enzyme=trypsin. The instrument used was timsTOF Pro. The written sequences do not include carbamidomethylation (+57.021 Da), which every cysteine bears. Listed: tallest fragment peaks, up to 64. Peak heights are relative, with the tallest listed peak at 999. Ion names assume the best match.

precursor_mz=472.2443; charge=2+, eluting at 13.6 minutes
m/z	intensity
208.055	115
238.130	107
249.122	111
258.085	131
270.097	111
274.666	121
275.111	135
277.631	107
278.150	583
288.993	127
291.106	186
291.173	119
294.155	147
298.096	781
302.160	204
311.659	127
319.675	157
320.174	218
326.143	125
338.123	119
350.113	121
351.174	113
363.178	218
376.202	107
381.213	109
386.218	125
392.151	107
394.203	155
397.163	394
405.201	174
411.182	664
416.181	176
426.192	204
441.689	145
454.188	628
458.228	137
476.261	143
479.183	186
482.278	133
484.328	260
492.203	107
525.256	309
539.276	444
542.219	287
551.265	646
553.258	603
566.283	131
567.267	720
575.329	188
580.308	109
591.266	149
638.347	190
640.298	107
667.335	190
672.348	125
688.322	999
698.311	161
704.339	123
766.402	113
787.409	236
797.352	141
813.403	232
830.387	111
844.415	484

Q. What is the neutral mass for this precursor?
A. 942.474 Da; that is (m/z − 1.00728) times 2.

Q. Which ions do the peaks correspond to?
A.
m/z 278.150: y2 +MK
m/z 551.265: y4 +CI
m/z 688.322: y5 +H
m/z 787.409: y6 +V
m/z 394.203: y6^2
m/z 844.415: y7 +G
m/z 553.258: b5
m/z 525.256: a5
m/z 294.155: internal GVH
m/z 397.163: internal VHC
m/z 411.182: internal HCI
m/z 454.188: internal GVHC
m/z 542.219: internal HCIM

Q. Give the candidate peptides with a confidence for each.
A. VGVHCIMK
Reliability: 0.99